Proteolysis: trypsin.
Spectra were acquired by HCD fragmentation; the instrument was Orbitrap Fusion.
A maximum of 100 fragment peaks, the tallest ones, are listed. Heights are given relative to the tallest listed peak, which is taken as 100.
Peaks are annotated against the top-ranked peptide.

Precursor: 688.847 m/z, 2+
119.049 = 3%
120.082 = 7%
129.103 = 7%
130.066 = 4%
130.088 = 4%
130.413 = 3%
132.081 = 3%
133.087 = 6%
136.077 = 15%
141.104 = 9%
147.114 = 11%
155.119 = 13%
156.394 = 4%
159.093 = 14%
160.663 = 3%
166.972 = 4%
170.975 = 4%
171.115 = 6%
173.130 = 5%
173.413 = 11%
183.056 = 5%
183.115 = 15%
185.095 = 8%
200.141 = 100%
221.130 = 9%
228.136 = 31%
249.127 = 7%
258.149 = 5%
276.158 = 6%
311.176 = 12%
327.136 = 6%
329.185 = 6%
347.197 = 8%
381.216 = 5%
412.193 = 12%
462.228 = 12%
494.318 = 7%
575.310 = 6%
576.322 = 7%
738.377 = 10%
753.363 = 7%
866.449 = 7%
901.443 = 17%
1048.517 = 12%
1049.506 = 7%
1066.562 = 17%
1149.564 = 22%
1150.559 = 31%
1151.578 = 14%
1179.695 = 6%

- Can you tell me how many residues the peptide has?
  11 residues in total.

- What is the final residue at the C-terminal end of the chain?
  K, lysine.

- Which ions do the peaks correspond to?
  147.114  y(1)
276.158  y(2)
347.197  y(3)
462.228  y(4)
575.310  y(5)
738.377  y(6)
901.443  y(7)
1048.517  y(8)
1149.564  y(9)
228.136  b(2)
329.185  b(3)
129.103  y(1)-H2O
130.088  y(1)-NH3
258.149  y(2)-H2O
311.176  b(3)-H2O
200.141  a(2)
221.130  TF-CO internal
249.127  TF internal
327.136  YY internal
412.193  TFY internal
120.082  imm. F
136.077  imm. Y
1150.559  y(9) isotope

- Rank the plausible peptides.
  NITFYYIDAEK
Confidence: near certain
Alternative assignments: nothing close

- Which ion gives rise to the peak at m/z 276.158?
  Peak at m/z 276.158, assigned y(2): the last 2 residues (EK), charge 1+.

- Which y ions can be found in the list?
  y1, y2, y3, y4, y5, y6, y7, y8 and y9.

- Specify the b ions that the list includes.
  b2 and b3.